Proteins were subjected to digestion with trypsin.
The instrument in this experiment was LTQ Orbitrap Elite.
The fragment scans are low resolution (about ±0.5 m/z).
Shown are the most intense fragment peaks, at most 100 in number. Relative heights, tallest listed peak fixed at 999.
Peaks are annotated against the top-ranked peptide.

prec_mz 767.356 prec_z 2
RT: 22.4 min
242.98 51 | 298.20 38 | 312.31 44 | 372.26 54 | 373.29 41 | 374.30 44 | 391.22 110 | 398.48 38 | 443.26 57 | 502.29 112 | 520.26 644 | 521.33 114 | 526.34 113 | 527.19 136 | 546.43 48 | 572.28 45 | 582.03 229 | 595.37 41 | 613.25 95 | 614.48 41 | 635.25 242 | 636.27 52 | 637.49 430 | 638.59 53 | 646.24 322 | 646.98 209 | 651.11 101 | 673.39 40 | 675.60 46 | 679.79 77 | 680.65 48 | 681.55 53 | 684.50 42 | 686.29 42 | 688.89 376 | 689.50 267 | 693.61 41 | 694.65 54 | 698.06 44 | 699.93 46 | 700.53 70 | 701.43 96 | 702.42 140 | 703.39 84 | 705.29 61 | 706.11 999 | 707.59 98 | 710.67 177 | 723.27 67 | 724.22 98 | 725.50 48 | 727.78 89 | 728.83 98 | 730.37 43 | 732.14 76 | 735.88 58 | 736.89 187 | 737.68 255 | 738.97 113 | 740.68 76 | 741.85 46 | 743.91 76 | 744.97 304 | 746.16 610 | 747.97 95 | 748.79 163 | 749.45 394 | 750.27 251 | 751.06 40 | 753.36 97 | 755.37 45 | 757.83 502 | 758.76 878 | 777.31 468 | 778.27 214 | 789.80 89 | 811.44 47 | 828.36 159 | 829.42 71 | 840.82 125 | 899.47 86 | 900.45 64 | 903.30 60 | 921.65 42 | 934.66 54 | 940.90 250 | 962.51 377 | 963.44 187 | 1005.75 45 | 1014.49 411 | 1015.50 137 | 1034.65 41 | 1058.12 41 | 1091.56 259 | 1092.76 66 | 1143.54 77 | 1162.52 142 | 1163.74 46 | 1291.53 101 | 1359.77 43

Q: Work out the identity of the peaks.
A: {"391.22": "y3+", "520.26": "y4+", "635.25": "y5+", "777.31": "y7+", "962.51": "y8+", "1091.56": "y9+", "546.43": "y9++", "1162.52": "y10+", "582.03": "y10++", "1291.53": "y11+", "646.24": "y11++", "372.26": "b3+", "443.26": "b4+", "572.28": "b5+", "828.36": "b7+", "899.47": "b8+", "1014.49": "b9+", "1143.54": "b10+", "502.29": "y4-H2O+", "637.49": "y11-H2O++", "811.44": "b7-NH3+", "758.76": "p-H2O++", "521.33": "y4+ iso1", "636.27": "y5+ iso1", "778.27": "y7+ iso1", "829.42": "b7+ iso1", "963.44": "y8+ iso1", "1015.50": "b9+ iso1"}

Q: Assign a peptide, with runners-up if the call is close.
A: LEEAEK[+57.0215]AADESER
Est. probability: 90%

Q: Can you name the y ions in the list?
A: y3, y4, y5, y7, y8, y9, y10 and y11.

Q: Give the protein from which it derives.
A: Tropomyosin beta chain (Tpm2, P58774), residues 113 to 125; it is shared, with other genes numbering 4.